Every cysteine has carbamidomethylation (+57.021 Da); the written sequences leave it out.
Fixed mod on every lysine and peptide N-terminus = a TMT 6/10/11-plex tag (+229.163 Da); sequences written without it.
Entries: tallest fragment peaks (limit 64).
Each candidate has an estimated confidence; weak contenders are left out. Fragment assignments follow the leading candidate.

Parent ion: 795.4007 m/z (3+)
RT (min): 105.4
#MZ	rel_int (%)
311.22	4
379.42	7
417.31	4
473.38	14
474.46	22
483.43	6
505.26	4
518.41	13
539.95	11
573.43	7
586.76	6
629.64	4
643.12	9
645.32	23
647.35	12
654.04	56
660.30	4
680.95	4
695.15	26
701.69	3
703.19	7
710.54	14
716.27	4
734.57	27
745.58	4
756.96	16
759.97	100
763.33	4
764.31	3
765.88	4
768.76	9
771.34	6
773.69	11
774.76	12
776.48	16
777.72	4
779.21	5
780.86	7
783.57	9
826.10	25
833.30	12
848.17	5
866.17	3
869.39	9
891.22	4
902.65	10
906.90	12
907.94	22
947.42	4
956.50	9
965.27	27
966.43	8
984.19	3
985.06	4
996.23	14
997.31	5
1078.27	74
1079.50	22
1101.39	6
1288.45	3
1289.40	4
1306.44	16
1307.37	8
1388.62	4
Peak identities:
  647.35 y5
  833.30 y7
  996.23 y8
  1306.44 y12
  654.04 y12++
  710.54 y13++
  759.97 y14++
  505.26 b2
  779.21 b4
  866.17 b5
  965.27 b6
  1078.27 b7
  1388.62 b11
  695.15 b11++
  776.48 b12++
  826.10 b13++
  869.39 b14++
  716.27 y6-H2O
  1288.45 y12-H2O
  848.17 b5-H2O
  947.42 b6-H2O
  966.43 b6 isotope
  997.31 y8 isotope
  1307.37 y12 isotope
Sequences that fit: {"FQNCSVLPGGVYVSETQNR": "99%"}
Formula: C100[13C]4H163N28[15N]O33S
Calculated mass: 2383.1793 Da
Mass error: +0.4 ppm
Share of listed intensity explained: 56%
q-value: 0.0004
From protein: Nuclear pore complex protein Nup160 (NUP160, Q12769)
Position in protein: 132-150
Taxon: Homo sapiens
Observed mass: 2383.180 Da

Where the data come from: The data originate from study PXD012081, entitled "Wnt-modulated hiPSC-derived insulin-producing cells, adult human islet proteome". Derived from Homo sapiens. For digestion, trypsin was used. Acquisition details: instrument Orbitrap Fusion, fragmentation CID. Low-resolution MS/MS; allow 0.5 m/z on fragment masses.